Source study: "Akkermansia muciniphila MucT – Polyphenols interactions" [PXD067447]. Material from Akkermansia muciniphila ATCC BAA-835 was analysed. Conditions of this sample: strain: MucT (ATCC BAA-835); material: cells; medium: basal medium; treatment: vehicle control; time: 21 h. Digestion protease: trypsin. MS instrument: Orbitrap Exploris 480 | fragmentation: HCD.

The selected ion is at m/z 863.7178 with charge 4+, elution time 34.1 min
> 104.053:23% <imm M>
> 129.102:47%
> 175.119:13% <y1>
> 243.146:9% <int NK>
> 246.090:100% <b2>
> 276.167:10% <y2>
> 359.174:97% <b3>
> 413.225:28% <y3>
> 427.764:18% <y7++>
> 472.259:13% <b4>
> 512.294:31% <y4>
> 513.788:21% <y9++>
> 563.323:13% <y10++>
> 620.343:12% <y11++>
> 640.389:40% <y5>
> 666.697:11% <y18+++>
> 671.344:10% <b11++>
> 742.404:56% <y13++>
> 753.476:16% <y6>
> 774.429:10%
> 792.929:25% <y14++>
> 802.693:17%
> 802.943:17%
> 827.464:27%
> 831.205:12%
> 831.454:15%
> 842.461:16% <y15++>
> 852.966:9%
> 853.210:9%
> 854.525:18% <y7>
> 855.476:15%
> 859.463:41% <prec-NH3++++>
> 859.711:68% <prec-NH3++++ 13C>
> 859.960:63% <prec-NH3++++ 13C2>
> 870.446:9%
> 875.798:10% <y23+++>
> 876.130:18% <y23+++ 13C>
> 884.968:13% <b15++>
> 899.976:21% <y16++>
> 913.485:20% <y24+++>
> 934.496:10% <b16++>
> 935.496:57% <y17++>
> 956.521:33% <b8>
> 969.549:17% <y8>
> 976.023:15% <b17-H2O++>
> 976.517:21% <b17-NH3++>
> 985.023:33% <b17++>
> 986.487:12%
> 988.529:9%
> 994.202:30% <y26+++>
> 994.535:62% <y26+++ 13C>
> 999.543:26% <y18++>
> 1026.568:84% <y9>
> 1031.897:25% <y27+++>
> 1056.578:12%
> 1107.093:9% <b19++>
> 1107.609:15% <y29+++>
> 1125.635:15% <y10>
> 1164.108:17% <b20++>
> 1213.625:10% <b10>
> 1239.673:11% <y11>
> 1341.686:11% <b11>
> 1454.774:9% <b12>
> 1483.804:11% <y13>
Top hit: MNIINKIEQEQLKADVTPFNVGDTIKVHTR (0.99)
PTMs: none | Precursor mass error: +3.7 ppm | Bonds covered: 26 of 29 | Protein: Large ribosomal subunit protein bL19 (rplS, B2UM93)